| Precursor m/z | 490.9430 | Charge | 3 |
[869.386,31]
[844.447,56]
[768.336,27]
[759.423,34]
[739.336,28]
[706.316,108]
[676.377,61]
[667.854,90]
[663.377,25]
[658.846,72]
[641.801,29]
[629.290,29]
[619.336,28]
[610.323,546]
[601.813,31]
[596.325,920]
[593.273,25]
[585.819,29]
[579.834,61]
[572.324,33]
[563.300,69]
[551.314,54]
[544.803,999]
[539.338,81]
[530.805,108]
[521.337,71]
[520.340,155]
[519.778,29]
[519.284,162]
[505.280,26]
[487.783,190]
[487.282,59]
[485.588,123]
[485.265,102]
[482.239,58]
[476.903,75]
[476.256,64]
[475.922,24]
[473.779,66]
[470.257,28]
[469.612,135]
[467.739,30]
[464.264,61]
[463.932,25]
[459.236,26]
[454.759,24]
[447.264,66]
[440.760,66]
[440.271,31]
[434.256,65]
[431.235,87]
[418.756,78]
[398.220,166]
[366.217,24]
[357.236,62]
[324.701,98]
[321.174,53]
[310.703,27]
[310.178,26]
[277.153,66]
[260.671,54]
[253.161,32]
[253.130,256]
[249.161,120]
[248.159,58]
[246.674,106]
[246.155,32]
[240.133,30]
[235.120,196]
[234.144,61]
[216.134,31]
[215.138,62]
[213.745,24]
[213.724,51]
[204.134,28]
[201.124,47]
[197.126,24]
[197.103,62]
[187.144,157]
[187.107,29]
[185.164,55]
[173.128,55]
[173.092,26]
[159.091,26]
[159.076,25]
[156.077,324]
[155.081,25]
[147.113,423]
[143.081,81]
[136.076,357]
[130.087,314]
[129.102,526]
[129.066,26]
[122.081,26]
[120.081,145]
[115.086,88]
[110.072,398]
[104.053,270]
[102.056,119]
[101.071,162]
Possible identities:
1) LRLHQM[Oxidation]IELSSK (very high, 99%)
Mods: oxidation on M6
Elemental formula: C63H111N19O19S
Calculated monoisotopic mass: 1469.8024 Da
Mass error: +3.2 ppm
Intensity explained: 36%
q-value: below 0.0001
Taxon: Mus musculus
Observed mass: 1469.807 Da
Peak identities:
101.07: immonium Q
102.06: immonium E
104.05: immonium M
110.07: immonium H
129.10: y1-18
130.09: y1-17
147.11: y1
216.13: y2-18
234.14: y2
253.16: b2-17
260.67: b4^2
321.17: y3
324.70: b5^2
398.22: b6^2
434.26: y4
454.76: b7^2
467.74: y8-17^2
485.27: precursor-17^3
519.28: b8^2
520.34: b4
563.30: y5
610.32: b10-18^2
619.34: b10^2
676.38: y6
759.42: y7-64

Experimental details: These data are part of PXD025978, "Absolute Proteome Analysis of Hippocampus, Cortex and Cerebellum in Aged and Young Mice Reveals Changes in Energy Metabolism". Sample source (organism): Mus musculus. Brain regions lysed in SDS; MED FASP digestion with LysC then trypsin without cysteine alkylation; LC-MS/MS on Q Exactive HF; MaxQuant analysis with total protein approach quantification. Proteolysis was carried out with trypsin. Run on Q Exactive HF, fragmented with HCD.